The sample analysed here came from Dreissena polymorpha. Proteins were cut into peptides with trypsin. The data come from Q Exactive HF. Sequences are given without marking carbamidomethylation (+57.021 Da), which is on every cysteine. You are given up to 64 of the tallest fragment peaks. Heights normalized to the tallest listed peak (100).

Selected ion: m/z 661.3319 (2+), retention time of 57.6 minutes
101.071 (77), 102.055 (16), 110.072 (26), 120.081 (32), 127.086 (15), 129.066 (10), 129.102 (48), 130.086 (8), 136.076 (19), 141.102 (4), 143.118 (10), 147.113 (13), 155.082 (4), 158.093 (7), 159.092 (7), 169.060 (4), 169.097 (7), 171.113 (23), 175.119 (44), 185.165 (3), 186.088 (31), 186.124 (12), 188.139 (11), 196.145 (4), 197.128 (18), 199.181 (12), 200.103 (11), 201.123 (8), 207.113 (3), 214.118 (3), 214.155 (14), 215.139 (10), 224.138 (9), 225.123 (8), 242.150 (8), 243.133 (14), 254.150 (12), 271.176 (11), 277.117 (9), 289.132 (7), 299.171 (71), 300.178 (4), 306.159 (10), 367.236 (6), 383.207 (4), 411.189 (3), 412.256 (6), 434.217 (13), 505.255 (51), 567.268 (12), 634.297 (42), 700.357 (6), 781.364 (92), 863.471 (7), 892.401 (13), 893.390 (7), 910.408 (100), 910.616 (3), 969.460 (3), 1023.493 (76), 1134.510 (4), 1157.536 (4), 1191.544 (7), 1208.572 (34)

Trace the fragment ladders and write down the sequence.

A neutral mass of 1320.649 Da follows from the precursor at m/z 661.3319 with charge 2+.

y ions read from the C-terminal end; the starting point is water plus a proton (19.018):
y1 175.119: +156.101 = R
y2 306.159: +131.040 = M
y3 434.217: +128.058 = Q
y4 505.255: +71.038 = A
y5 634.297: +129.042 = E
y6 781.364: +147.067 = F
y7 910.408: +129.044 = E
y8 1023.493: +113.085 = L/I
y10 1208.572: +185.079 = perhaps A + N, or G + Q (order unknown)
From the end of the y ladder to the whole peptide (MH+): 113.08 = L/I

b series, N-terminal residue first, counted from a proton (1.007):
b2 171.113: +170.106 = perhaps A + V, or G + L/I (order unknown)
b3 299.171: +128.058 = Q
b4 412.256: +113.085 = L/I

Across the two ladders, b 171.113 to the complement of y 1208.572: 57.02 = G

The peptide IGQLEFEAQMR is the match, with a theoretical mass of 1320.650 Da. Caveat: nothing in these steps tells L from I.

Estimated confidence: 99%
Fragment matches: 101.071 (immonium Q), 102.055 (immonium E), 120.081 (immonium F), 143.118 (a2), 158.093 (y1-NH3), 171.113 (b2), 175.119 (y1), 186.088 (internal GQ), 200.103 (internal AQ), 214.155 (internal QL-CO), 215.139 (internal LE-CO), 225.123 (internal LE-H2O), 242.150 (internal QL), 243.133 (internal LE), 271.176 (a3), 277.117 (internal EF), 289.132 (y2-NH3), 299.171 (b3), 306.159 (y2), 412.256 (b4), 434.217 (y3), 505.255 (y4), 567.268 (y9-H2O²⁺), 634.297 (y5), 781.364 (y6), 892.401 (y7-H2O), 910.408 (y7), 1023.493 (y8), 1191.544 (y10-NH3), 1208.572 (y10)